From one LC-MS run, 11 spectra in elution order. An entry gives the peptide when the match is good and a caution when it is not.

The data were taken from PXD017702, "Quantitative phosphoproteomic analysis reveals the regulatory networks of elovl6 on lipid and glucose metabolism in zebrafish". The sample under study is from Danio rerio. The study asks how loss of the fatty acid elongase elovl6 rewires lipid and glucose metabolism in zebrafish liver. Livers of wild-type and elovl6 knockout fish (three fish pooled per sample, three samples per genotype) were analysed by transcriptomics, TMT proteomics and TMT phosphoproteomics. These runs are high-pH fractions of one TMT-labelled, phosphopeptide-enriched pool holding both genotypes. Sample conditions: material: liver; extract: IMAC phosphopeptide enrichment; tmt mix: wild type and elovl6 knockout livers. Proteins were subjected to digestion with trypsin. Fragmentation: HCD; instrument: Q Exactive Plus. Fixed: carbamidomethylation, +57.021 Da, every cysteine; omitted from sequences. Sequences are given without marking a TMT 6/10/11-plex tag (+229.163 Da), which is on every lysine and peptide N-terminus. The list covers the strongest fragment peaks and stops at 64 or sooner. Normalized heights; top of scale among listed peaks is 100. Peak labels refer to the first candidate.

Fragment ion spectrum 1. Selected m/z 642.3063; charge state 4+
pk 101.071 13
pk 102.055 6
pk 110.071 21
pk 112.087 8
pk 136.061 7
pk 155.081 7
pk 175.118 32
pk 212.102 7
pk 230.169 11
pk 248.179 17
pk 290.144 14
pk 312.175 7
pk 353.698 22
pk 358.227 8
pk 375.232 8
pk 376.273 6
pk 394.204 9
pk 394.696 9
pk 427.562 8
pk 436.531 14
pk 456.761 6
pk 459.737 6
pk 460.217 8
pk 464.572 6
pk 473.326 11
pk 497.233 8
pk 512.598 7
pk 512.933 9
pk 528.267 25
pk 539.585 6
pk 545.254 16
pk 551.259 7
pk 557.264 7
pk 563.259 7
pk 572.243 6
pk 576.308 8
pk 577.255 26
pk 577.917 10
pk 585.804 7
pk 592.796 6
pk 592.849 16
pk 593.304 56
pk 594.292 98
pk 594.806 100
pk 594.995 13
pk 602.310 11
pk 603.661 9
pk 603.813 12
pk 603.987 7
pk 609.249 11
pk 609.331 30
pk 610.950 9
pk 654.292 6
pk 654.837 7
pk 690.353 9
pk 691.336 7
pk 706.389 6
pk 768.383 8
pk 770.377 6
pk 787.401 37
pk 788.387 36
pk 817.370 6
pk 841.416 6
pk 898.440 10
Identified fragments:
175.118: y1 +R
375.232: y3 +SL
576.308: y5 +SN
690.353: y6 +N
787.401: y7 +P
394.204: y7++
577.255: b7++
654.292: b9++ +PG
436.531: b9+++
551.259: b13+++
770.377: y7-NH3
898.440: y8-NH3
706.389: b4-H3PO4
353.698: b4-H3PO4++
459.737: b6-H3PO4++
528.267: b7-H3PO4++
654.837: b10-H3PO4++
817.370: b13-H2O++
841.416: b14-H3PO4++
101.071: immonium Q
110.071: immonium H
112.087: immonium R-NH3
230.169: intact tag
Best candidate: NRHS(+79.97)PDHPGVTGSQPNSNSLR
Posterior probability: 0.99

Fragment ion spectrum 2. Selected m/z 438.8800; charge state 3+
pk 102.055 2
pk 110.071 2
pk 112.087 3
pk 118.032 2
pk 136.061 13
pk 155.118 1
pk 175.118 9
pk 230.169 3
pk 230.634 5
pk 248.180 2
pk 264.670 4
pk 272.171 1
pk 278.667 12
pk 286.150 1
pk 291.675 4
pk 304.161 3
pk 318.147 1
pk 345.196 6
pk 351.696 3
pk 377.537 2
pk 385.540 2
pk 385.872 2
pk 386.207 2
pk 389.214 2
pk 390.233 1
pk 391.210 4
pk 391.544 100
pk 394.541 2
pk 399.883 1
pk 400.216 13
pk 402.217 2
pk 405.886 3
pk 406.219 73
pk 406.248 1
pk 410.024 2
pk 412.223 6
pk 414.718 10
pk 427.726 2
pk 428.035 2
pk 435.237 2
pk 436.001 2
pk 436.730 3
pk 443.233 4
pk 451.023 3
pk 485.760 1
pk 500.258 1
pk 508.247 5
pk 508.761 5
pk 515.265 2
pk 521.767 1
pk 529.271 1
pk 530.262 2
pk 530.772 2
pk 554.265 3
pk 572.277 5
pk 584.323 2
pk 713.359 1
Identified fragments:
175.118: y1 +R
304.161: y2 +E
230.634: y3++ +R
351.696: y5++ +LE
345.196: b1 +D
286.150: y2-H2O
443.233: y3-NH3
572.277: y4-NH3
386.207: y6-H3PO4++
436.730: y7-H3PO4++
515.265: b3-H3PO4
521.767: b7-H3PO4++
406.219: p-H3PO4+++
102.055: immonium E
112.087: immonium R-NH3
230.169: intact tag
Best candidate: DTS(+79.97)LERER
Posterior probability: 0.90
Runners-up: DT(+79.97)SLERER, 0.10

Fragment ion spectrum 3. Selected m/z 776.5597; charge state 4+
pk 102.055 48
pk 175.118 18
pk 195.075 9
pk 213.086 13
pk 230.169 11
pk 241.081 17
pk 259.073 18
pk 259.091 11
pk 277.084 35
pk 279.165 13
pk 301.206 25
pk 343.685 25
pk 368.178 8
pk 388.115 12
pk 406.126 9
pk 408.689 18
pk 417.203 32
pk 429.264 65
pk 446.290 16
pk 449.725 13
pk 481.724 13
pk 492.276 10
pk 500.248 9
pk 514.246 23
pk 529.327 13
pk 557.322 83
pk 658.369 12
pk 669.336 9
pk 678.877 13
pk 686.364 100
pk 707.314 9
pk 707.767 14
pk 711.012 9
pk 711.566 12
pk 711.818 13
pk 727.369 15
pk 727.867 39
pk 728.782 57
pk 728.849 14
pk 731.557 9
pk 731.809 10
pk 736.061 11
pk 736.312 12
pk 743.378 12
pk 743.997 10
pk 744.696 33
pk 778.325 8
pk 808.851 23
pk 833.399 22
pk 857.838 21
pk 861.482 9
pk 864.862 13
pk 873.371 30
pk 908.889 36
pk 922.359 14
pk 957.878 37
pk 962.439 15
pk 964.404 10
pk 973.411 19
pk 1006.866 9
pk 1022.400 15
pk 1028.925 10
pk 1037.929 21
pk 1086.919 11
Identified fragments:
175.118: y1 +R
1006.866: y15++
301.206: b1 +A
429.264: b2 +Q
557.322: b3 +Q
686.364: b4 +E
833.399: b5 +M(+15.99)
962.439: b6 +E
492.276: y8-H3PO4++
857.838: y13-H3PO4++
922.359: y14-H3PO4++
957.878: y15-H3PO4++
1022.400: y16-H3PO4++
1086.919: y17-H3PO4++
669.336: b4-NH3
529.327: a3
658.369: a4
388.115: internal EM(+15.99)E-H2O
406.126: internal EM(+15.99)E
102.055: immonium E
230.169: intact tag
Best candidate: AQQEM(+15.99)EEAECCES(+79.97)DAERRS(+79.97)LNR
Posterior probability: 0.99

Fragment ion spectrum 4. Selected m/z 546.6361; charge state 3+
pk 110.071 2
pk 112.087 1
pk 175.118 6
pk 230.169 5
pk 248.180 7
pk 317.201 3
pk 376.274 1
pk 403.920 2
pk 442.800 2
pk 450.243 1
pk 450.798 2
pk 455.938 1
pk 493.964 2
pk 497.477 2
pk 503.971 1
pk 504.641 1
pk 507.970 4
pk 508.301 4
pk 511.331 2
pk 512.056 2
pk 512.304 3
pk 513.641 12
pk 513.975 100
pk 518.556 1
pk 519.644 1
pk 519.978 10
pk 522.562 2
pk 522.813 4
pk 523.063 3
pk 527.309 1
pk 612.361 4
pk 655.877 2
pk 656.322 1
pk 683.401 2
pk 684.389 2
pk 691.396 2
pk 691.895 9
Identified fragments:
175.118: y1 +R
450.243: y3 +FQ
317.201: b1 +S
442.800: b4++ +PLK
511.331: b5++ +H
656.322: y5-H3PO4
612.361: y8-H3PO4++
683.401: b8-H3PO4++
513.975: p-H3PO4+++
110.071: immonium H
112.087: immonium R-NH3
230.169: intact tag
Best candidate: SPLKHS(+79.97)FQR
Posterior probability: 0.98

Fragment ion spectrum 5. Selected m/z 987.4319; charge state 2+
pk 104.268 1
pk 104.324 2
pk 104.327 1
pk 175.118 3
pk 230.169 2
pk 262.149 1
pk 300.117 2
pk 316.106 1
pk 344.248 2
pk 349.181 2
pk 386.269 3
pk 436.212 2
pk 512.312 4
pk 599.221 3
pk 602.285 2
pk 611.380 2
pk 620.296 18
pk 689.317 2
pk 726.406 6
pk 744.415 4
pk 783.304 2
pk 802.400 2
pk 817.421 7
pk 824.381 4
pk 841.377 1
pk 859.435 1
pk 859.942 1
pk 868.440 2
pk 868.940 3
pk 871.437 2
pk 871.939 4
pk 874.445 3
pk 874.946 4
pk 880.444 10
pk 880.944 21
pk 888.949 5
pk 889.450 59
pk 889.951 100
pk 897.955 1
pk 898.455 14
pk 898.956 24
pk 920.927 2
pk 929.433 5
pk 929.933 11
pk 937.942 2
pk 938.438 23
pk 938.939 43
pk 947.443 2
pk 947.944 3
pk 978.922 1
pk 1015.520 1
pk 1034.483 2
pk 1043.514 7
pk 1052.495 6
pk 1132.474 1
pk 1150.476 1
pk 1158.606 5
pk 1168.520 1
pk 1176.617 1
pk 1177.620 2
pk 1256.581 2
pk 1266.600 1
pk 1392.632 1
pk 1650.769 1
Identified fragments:
175.118: y1 +R
262.149: y2 +S
349.181: y3 +S
436.212: y4 +S
620.296: y6 +PS
1150.476: y10
386.269: b1 +R
824.381: b5
602.285: y6-H2O
689.317: y7-H3PO4
802.400: y8-H3PO4
1052.495: y10-H3PO4
1266.600: y12-H3PO4
512.312: b3-H3PO4
611.380: b4-H3PO4
726.406: b5-H3PO4
1256.581: b9-H3PO4
938.438: p-H3PO4++
978.922: p-NH3++
230.169: intact tag
938.939: p-H3PO4++ isotope
Best candidate: RGS(+79.97)VDYSLS(+79.97)PSSSSR
Posterior probability: 0.90
Runners-up: RGS(+79.97)VDYSLSPS(+79.97)SSSR, 0.05

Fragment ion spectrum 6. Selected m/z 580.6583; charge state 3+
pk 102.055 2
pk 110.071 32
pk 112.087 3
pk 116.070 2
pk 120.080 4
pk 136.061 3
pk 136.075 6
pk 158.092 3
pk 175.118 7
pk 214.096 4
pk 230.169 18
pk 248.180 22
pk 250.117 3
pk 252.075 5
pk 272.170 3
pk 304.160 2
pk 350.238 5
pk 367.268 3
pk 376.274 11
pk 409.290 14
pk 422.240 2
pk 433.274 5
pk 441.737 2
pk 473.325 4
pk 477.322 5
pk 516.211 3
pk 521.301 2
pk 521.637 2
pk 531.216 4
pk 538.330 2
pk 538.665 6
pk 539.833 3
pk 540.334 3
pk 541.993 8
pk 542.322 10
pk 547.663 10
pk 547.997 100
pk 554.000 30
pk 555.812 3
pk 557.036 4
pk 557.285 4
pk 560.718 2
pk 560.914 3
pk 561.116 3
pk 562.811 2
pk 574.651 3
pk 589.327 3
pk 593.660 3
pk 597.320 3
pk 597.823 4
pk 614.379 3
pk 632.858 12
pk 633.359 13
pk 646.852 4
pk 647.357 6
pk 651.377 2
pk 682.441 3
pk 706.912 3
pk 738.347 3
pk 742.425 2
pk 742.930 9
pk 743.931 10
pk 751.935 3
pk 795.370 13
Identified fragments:
376.274: y1 +K
477.322: y2 +T
614.379: y3 +H
350.238: b4++
646.852: y8-H2O++
682.441: b4-NH3
433.274: b6-H3PO4++
547.997: p-H3PO4+++
574.651: p-H2O+++
110.071: immonium H
112.087: immonium R-NH3
136.075: immonium Y
230.169: intact tag
647.357: y8-H2O++ isotope
Best candidate: SLLRPS(+79.97)YHTK
Posterior probability: 0.75
Runners-up: SLLRPSY(+79.97)HTK, 0.25

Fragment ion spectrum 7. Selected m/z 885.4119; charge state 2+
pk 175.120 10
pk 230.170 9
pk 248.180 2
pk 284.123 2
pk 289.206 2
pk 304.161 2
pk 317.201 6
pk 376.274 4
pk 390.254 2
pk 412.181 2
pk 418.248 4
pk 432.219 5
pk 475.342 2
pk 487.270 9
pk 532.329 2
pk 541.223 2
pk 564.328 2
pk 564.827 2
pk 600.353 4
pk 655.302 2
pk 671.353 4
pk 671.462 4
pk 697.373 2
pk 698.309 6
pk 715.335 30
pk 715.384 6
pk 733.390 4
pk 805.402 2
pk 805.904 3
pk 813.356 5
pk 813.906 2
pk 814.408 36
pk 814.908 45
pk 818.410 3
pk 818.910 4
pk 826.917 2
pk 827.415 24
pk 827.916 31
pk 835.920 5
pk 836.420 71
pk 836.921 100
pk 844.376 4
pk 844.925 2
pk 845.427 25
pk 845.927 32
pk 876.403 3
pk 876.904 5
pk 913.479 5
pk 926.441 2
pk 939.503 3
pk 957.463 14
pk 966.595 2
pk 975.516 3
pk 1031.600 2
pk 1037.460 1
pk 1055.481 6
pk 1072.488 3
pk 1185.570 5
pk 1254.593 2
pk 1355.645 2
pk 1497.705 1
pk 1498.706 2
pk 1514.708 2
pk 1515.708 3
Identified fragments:
175.120: y1 +R
304.161: y2 +E
432.219: y3 +Q
715.335: y6 +PGE
844.376: y7 +E
957.463: y8 +L
1072.488: y9 +D
1185.570: y10 +L
317.201: b1 +S
418.248: b2 +T
813.356: b5 +S(+79.97)LD
926.441: b6 +L
1055.481: b7 +E
698.309: y6-NH3
1254.593: y11-H3PO4
1355.645: y12-H3PO4
487.270: b3-H3PO4
600.353: b4-H3PO4
715.384: b5-H3PO4
289.206: a1
390.254: a2
836.420: p-H3PO4++
876.403: p-H2O++
284.123: internal EPG
412.181: internal PGEQ
541.223: internal PGEQE
230.170: intact tag
836.921: p-H3PO4++ isotope
876.904: p-H2O++ isotope
Best candidate: STS(+79.97)LDLEPGEQER
Posterior probability: 0.99

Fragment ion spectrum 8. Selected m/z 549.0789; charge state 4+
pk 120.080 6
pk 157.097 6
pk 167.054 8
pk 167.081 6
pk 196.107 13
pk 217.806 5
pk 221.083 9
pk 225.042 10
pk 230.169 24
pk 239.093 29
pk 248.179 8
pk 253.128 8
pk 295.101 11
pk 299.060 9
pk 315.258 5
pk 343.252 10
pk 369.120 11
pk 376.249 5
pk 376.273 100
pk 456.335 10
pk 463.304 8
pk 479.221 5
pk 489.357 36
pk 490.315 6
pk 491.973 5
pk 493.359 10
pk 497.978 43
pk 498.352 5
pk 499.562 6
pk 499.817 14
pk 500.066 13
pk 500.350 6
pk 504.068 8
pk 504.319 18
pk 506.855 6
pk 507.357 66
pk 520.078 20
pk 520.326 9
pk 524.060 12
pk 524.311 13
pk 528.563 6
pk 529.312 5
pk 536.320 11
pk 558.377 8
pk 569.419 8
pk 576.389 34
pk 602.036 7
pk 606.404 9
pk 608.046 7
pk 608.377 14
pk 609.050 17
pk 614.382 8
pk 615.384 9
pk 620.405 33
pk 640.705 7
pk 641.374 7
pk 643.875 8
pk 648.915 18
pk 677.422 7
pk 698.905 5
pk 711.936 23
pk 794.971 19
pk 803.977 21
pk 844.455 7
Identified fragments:
376.273: y1 +K
489.357: y2 +I
576.389: y3 +S
343.252: b1 +I
456.335: b2 +I
569.419: b3 +I
507.357: b5++ +SK
620.405: b7++ +PE
648.915: b8++ +G
677.422: b9++ +G
558.377: y3-H2O
498.352: b5-H2O++
711.936: b10-H3PO4++
803.977: b12-H3PO4++
844.455: b12-NH3++
315.258: a1
641.374: internal KPEG
230.169: intact tag
Best candidate: IIISKPEGGS(+79.97)PSIK
Posterior probability: 0.95

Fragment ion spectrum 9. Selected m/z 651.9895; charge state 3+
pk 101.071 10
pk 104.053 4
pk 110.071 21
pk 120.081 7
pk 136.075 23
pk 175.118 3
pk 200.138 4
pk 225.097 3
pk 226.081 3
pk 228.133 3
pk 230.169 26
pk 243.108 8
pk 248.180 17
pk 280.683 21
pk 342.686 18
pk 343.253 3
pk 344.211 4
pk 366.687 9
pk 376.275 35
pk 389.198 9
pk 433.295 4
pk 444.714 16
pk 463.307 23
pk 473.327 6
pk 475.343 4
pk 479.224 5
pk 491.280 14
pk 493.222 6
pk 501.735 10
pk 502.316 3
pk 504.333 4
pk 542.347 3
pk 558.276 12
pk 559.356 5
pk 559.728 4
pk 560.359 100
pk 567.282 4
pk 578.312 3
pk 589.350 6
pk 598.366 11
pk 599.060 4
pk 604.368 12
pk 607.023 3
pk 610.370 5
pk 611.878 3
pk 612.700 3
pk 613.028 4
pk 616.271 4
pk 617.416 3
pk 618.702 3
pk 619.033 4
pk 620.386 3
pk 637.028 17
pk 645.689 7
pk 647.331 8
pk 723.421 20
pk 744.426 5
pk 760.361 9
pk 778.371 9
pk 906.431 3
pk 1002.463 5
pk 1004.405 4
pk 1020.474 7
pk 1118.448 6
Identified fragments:
376.275: y1 +K
463.307: y2 +S
560.359: y3 +P
280.683: y3++
723.421: y4 +Y
344.211: b1 +N
491.280: b2 +F
578.312: b3 +S
1004.405: b6 +S(+79.97)MQ
1118.448: b7 +N
542.347: y3-H2O
647.331: b4-H3PO4
778.371: b5-H3PO4
906.431: b6-H3PO4
1020.474: b7-H3PO4
200.138: internal NL-CO
228.133: internal NL
243.108: internal QN
101.071: immonium Q
104.053: immonium M
120.081: immonium F
136.075: immonium Y
230.169: intact tag
Best candidate: NFSS(+79.97)MQNLYPSK
Posterior probability: 0.95

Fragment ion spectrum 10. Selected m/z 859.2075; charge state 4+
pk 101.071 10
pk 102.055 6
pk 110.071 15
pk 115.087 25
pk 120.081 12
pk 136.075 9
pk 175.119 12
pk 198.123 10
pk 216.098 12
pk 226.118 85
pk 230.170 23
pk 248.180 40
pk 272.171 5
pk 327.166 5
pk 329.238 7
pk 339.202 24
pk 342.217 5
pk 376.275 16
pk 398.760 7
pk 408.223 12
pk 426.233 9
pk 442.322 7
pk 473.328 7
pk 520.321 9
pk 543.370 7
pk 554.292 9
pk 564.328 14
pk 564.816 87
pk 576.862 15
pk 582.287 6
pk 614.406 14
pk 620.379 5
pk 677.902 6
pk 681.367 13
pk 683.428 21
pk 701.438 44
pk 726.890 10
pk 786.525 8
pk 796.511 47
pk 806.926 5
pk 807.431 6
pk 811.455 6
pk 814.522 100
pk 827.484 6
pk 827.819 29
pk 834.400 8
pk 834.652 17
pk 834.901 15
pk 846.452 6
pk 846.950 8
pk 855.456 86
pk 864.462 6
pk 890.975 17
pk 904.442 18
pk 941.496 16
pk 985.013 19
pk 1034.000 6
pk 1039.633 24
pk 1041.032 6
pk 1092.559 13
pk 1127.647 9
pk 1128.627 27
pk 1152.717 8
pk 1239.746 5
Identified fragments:
175.119: y1 +R
681.367: y7
1128.627: y11
564.816: y11++
904.442: y18++
1034.000: y21++ +STA
329.238: b1 +V
442.322: b2 +L
543.370: b3 +T
614.406: b4 +A
701.438: b5 +S
814.522: b6 +L
1039.633: b8 +PQ
1152.717: b9 +L
1239.746: b10 +S
806.926: y17-H3PO4++
855.456: y18-H3PO4++
890.975: y19-H3PO4++
941.496: y20-H3PO4++
985.013: y21-H3PO4++
1092.559: y23-H3PO4++
683.428: b5-H2O
796.511: b6-H2O
786.525: a6
198.123: internal PQ-CO
216.098: internal SQ
226.118: internal PQ
327.166: internal APSA
339.202: internal LPQ
426.233: internal SLPQ
554.292: internal PQLSQ
101.071: immonium Q
230.170: intact tag
807.431: y17-H3PO4++ isotope
Best candidate: VLTASLPQLSQSTAPSAASVS(+79.97)PPPRPPGPASR
Posterior probability: 0.70
Runners-up: VLTASLPQLSQSTAPS(+79.97)AASVSPPPRPPGPASR, 0.15; VLTASLPQLSQSTAPSAAS(+79.97)VSPPPRPPGPASR, 0.10

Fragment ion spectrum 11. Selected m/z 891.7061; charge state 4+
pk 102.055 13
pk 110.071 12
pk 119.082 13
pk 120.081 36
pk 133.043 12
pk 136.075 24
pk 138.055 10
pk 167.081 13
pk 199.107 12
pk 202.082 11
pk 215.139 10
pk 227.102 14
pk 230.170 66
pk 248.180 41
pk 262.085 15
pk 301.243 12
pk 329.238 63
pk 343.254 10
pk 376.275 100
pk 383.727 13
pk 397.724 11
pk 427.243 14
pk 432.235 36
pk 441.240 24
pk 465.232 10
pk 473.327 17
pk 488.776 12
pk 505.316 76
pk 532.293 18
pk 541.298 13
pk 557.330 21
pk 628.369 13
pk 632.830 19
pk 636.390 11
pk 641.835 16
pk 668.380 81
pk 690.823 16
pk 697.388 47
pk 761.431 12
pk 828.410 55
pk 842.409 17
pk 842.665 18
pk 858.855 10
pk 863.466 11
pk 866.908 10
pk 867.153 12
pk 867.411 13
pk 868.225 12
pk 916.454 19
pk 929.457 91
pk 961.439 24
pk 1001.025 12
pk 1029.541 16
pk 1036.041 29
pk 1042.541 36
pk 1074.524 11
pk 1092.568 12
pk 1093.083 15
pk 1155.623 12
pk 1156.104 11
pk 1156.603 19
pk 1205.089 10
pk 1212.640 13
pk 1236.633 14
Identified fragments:
376.275: y1 +K
505.316: y2 +E
668.380: y3 +Y
828.410: y4 +C
929.457: y5 +T
465.232: y5++
1042.541: y6 +I
1155.623: y7 +I
1036.041: y13++
1236.633: y17++
329.238: b1 +V
557.330: b3 +PM
628.369: b4 +A
1205.089: b18++
697.388: b5-H3PO4
961.439: b7-H2O
1074.524: b8-H2O
1156.104: b18-H3PO4++
1212.640: b19-H3PO4++
301.243: a1
202.082: internal SN
215.139: internal IT
262.085: internal TC
102.055: immonium E
133.043: immonium C(cam)
136.075: immonium Y
230.170: intact tag
1156.603: b18-H3PO4++ isotope
Best candidate: VPMAS(+79.97)PSLSNSIADKDQEIITCYEK
Posterior probability: 0.99